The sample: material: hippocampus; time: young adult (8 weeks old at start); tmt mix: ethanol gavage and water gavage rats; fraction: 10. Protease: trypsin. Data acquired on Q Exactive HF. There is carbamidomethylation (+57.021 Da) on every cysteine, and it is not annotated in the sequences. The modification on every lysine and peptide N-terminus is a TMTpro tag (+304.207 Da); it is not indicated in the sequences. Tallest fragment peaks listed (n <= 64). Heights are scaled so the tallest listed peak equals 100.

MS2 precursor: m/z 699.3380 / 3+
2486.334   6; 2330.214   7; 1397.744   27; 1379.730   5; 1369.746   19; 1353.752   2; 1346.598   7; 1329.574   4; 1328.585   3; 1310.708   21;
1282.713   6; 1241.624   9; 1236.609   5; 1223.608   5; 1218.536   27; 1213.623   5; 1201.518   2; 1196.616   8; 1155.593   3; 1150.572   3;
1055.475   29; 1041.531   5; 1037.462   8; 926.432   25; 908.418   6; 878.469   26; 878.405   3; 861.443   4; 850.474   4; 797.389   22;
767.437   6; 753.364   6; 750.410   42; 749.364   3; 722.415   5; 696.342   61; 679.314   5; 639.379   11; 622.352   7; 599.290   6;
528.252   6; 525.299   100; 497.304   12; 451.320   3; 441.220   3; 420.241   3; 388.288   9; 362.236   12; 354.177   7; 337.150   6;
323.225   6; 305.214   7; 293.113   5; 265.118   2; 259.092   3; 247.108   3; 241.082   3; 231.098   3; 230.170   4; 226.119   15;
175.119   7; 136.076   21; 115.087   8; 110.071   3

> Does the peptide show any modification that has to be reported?
No modifications to list.

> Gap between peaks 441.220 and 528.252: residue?
A difference of 87.032 is observed; it matches serine (S), residue mass 87.032.

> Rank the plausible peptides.
1. GYPQQYEETPASHER: 99%

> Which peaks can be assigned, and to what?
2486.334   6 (?); 2330.214   7 (?); 1397.744   27 (?); 1379.730   5 (?); 1369.746   19 (?); 1353.752   2 (?); 1346.598   7 (y_11); 1329.574   4 (y_11-NH3); 1328.585   3 (y_11-H2O); 1310.708   21 (?);
1282.713   6 (?); 1241.624   9 (?); 1236.609   5 (?); 1223.608   5 (?); 1218.536   27 (y_10); 1213.623   5 (?); 1201.518   2 (y_10-NH3); 1196.616   8 (?); 1155.593   3 (?); 1150.572   3 (?);
1055.475   29 (y_9); 1041.531   5 (b_6); 1037.462   8 (y_9-H2O); 926.432   25 (y_8); 908.418   6 (y_8-H2O); 878.469   26 (b_5); 878.405   3 (?); 861.443   4 (b_5-NH3); 850.474   4 (a_5); 797.389   22 (y_7);
767.437   6 (?); 753.364   6 (?); 750.410   42 (b_4); 749.364   3 (?); 722.415   5 (a_4); 696.342   61 (y_6); 679.314   5 (y_6-NH3); 639.379   11 (?); 622.352   7 (b_3); 599.290   6 (y_5);
528.252   6 (y_4); 525.299   100 (b_2); 497.304   12 (a_2); 451.320   3 (?); 441.220   3 (y_3); 420.241   3 (?); 388.288   9 (?); 362.236   12 (b_1); 354.177   7 (int. PQQ); 337.150   6 (?);
323.225   6 (?); 305.214   7 (tag ion); 293.113   5 (int. YE); 265.118   2 (int. YE-CO); 259.092   3 (int. EE); 247.108   3 (?); 241.082   3 (int. EE-H2O); 231.098   3 (int. ET); 230.170   4 (?); 226.119   15 (int. PQ);
175.119   7 (y_1); 136.076   21 (Y immonium); 115.087   8 (?); 110.071   3 (H immonium)

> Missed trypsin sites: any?
Zero.

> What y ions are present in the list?
y1, y3, y4, y5, y6, y7, y8, y9, y10 and y11.